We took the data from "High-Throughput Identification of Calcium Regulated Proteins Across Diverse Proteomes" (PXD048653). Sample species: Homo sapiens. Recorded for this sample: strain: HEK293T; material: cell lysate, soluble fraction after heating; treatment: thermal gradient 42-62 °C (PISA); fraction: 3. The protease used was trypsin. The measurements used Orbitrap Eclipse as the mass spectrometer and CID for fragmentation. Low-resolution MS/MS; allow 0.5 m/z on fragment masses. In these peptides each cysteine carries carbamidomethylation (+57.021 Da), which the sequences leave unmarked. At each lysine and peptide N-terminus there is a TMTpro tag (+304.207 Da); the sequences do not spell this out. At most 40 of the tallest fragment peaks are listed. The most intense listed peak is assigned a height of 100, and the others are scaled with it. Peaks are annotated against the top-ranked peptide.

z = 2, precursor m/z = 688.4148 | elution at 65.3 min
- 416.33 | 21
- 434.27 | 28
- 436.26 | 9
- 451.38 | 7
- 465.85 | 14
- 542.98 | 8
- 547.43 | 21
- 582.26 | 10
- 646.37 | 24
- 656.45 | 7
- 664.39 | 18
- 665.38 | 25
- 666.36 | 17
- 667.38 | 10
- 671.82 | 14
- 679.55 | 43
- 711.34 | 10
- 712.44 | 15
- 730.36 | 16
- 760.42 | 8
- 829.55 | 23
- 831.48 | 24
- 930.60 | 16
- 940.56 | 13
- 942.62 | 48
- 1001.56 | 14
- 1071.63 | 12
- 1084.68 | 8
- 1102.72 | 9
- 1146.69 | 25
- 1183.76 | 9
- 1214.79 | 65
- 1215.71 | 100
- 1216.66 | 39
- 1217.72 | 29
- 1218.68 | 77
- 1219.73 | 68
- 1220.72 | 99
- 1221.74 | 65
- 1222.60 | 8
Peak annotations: 730.36 = y7, 829.55 = y8, 942.62 = y9, 434.27 = b1, 547.43 = b2, 646.37 = b3, 760.42 = b4, 831.48 = b5, 930.60 = b6, 1001.56 = b7, 1102.72 = b8, 712.44 = y7-H2O, 1084.68 = b8-H2O, 1183.76 = b9-H2O, 679.55 = parent-H2O++
Putative peptide: ELVNAVATVR
Conf.: high, 99%
Modifications: only the fixed ones; Chemical formula: C54[13C]7H107N15[15N]2O18; Monoisotopic mass: 1374.8156 Da; Explained intensity: 29%; Bond coverage: 8 of 9; Measured neutral mass: 1374.815 Da